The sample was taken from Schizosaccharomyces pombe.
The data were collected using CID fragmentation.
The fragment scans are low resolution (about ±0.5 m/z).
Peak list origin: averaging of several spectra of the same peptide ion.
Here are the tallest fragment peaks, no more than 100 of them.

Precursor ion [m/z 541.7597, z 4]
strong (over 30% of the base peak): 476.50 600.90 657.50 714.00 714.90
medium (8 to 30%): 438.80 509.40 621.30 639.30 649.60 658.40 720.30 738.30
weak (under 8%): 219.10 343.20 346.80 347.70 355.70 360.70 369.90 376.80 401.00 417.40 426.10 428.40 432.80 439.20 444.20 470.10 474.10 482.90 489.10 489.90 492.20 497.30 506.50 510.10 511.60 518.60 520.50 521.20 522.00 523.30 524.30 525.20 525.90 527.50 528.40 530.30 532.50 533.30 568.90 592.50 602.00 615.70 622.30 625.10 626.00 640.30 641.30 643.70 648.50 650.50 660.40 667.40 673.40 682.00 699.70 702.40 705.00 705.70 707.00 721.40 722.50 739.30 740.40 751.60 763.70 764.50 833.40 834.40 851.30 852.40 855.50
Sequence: FATGDFVIIM[Oxidation]DADFSHHPK
Match confidence: 0.99
Modifications: oxidation on M10 | Chemical formula: C99H142N24O29S | Calculated mass: 2163.0095 Da | Bonds covered: 5 of 18 | Protein: Dolichol-phosphate mannosyltransferase (dpm1, O14466) | Stretches of unproven order: F1-F6, D11-K19
Assignments:
438.80: y11^3+
476.50: y12^3+
482.90: b9^2+
509.40: y13^3+
527.50: y9^2+
600.90: y10^2+
621.30: b6-18
622.30: b6-18 isotope
639.30: b6
649.60: b12^2+ or y17^3+
657.50: y11^2+
714.00: y12^2+
720.30: b7-18
721.40: b7-18 isotope
738.30: b7
739.30: b7 isotope
833.40: b8-18
834.40: b8-18 isotope
851.30: b8
852.40: b8 isotope